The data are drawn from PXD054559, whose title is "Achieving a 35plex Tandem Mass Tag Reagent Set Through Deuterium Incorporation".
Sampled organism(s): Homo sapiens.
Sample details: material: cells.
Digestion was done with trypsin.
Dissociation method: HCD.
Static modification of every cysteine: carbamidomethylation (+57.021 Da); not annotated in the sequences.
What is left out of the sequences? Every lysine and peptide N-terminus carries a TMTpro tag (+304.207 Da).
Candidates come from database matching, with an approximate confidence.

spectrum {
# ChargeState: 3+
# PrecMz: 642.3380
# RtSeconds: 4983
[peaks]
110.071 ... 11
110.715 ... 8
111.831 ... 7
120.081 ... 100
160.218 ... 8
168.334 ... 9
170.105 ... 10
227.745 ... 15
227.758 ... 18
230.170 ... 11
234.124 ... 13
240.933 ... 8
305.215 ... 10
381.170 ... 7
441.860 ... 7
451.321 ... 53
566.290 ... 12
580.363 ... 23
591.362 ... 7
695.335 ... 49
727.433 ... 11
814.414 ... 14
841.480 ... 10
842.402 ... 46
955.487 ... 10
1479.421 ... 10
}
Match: M[Oxidation]NEFLENFEK (prob. 99%)
Modifications: oxidation on M1
Formula: C74[13C]14H135N15[15N]4O26S
Monoisotopic mass: 1923.9897 Da
Error: +1.3 ppm
Intensity explained: 69%
From protein: Protein NipSnap homolog 3A (NIPSNAP3A, Q9UFN0)
Location: 49-58
Precursor neutral mass: 1923.992 Da
Peak labels: {"451.321": "y1", "580.363": "y2", "727.433": "y3", "841.480": "y4", "566.290": "b2", "695.335": "b3", "842.402": "b4", "955.487": "b5", "814.414": "a4", "120.081": "imm(F)", "305.215": "intact tag"}